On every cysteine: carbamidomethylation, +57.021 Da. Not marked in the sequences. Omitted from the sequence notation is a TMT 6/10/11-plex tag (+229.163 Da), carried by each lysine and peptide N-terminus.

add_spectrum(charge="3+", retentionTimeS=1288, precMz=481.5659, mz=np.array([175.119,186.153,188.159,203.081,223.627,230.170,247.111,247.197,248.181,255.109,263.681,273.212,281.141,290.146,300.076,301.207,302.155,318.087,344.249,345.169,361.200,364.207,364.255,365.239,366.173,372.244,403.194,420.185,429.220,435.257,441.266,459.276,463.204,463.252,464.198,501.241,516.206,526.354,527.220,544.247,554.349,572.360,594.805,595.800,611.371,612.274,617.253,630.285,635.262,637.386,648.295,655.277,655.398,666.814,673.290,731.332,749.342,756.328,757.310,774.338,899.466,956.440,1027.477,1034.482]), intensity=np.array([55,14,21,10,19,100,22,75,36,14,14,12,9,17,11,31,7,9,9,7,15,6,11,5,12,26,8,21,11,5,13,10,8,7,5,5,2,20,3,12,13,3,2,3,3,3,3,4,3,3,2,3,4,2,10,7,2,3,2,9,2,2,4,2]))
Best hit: AASLT(+79.97)EDRDR (prob. 50%) or AAS(+79.97)LTEDRDR (prob. 50%)
Too few site-determining ions to place the modification firmly.
Species: Homo sapiens; Measured neutral mass: 1441.676 Da
Fragment assignments under the best match: 230.170 tag ion, 175.119 y1, 301.207 b1, 372.244 b2, 223.627 y3^2+, 290.146 y2, 554.349 b4-H2O, 441.266 b3-H2O, 273.212 a1, 544.247 y4-NH3, 429.220 y3-NH3, 459.276 b3, 673.290 y5-NH3, 281.141 y4^2+, 344.249 a2, 655.398 b5-H3PO4, 527.220 y8-H2O^2+, 572.360 b4, 516.206 EDRD internal, 899.466 b7-H3PO4

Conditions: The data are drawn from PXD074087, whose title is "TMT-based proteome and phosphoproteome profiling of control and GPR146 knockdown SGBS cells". The material is from Homo sapiens. Conditions of this sample: strain: SGBS; material: preadipocyte cells; extract: TiO2-enriched phosphopeptides; multiplexed conditions: control and GPR146 knockdown, 3 replicates each. Cleavage enzyme: trypsin. Acquisition details: instrument Orbitrap Fusion Lumos, fragmentation HCD.